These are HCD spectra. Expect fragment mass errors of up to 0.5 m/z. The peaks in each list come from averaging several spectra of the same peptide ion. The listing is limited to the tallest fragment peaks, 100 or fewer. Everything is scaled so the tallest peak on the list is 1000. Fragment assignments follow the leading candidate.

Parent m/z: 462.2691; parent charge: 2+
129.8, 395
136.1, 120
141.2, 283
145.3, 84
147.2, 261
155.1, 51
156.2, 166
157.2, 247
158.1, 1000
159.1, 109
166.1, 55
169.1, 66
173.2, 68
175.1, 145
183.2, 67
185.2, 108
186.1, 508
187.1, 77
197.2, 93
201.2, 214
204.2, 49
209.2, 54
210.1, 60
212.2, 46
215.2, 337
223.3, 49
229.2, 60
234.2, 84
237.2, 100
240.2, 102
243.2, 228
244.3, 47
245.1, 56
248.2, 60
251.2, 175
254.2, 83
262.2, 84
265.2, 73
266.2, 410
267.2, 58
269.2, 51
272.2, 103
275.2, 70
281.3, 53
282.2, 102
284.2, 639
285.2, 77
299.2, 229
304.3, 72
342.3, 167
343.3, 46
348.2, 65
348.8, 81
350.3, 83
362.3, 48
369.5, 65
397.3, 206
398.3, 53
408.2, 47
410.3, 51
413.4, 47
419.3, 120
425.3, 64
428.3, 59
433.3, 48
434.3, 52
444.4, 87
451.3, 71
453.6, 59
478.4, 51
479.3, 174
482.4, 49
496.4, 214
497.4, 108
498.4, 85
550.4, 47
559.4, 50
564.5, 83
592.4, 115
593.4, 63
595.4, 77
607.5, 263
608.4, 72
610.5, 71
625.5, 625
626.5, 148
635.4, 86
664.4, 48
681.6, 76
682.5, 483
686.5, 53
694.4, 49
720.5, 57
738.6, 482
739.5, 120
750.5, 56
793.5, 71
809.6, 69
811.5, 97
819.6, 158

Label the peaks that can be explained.
* 147.2 = y1 +K
* 284.2 = y2 +H
* 397.3 = y3 +I
* 496.4 = y4 +V
* 625.5 = y5 +E
* 738.6 = y6 +I
* 809.6 = y7 +A
* 186.1 = b2 +NA
* 299.2 = b3 +I
* 428.3 = b4 +E
* 266.2 = y2-H2O
* 479.3 = y4-NH3
* 720.5 = y6-H2O
* 169.1 = b2-NH3
* 281.3 = b3-H2O
* 282.2 = b3-NH3
* 410.3 = b4-H2O
* 158.1 = a2
* 398.3 = y3 iso1
* 626.5 = y5 iso1
* 739.5 = y6 iso1

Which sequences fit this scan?
NAIEVIHK (99%)

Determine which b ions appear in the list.
b2, b3 and b4.

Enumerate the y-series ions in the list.
y1, y2, y3, y4, y5, y6 and y7.

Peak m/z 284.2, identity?
mz=284.2; ion=y2; description=the last 2 residues (HK), charge 1+